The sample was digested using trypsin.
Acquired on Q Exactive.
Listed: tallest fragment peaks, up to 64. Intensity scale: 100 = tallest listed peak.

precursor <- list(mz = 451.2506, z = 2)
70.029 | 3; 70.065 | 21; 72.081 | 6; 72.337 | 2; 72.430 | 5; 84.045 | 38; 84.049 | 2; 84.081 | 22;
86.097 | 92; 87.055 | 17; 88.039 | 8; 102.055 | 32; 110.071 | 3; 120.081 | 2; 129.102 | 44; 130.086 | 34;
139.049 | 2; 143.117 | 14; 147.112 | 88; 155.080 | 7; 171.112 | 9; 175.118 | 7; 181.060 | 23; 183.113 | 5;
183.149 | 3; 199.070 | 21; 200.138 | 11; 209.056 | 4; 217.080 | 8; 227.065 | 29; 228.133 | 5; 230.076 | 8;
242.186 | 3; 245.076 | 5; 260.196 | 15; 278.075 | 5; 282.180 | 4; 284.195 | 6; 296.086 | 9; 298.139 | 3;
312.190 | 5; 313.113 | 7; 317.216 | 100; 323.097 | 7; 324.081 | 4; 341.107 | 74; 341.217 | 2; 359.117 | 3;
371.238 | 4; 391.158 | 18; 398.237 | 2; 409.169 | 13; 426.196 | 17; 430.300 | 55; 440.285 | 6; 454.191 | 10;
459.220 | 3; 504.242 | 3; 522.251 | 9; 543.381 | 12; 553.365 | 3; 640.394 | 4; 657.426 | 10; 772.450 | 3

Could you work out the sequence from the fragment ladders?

The precursor sits at m/z 451.2506 with charge 2+, so the neutral mass is 900.487 Da.

y series (read from the C-terminus; start 19.018, water plus a proton):
y1 147.112: +128.094 = K
y2 260.196: +113.084 = L/I
y3 317.216: +57.020 = G
y4 430.300: +113.084 = L/I
y5 543.381: +113.081 = L/I
y6 657.426: +114.045 = N
y7 772.450: +115.024 = D
Delta (MH+ - last y): 129.04 = E

The b ions, taken from the N-terminus, build up from a proton (1.007):
b2 245.076: +244.069 = a gap (could be D + E, or M(+15.99) + P, in either order)
b3 359.117: +114.041 = N

The peptide EDNLLGLK is the match, with a theoretical mass of 900.492 Da. The ladders do not distinguish L from I.

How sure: high
Fragment ions: 147.112 [y1 +K] | 260.196 [y2 +L] | 317.216 [y3 +G] | 430.300 [y4 +L] | 543.381 [y5 +L] | 657.426 [y6 +N] | 772.450 [y7 +D] | 245.076 [b2 +ED] | 359.117 [b3 +N] | 129.102 [y1-H2O] | 130.086 [y1-NH3] | 242.186 [y2-H2O] | 640.394 [y6-NH3] | 227.065 [b2-H2O] | 341.107 [b3-H2O] | 454.191 [b4-H2O] | 102.055 [a1] | 217.080 [a2] | 143.117 [internal LG-CO] | 171.112 [internal LG] | 200.138 [internal NL-CO] | 228.133 [internal NL] | 230.076 [internal DN] | 284.195 [internal LLG] | 341.217 [internal NLL] | 398.237 [internal NLLG] | 84.045 [immonium E-H2O] | 84.081 [immonium K-NH3] | 86.097 [immonium L/I] | 87.055 [immonium N] | 88.039 [immonium D]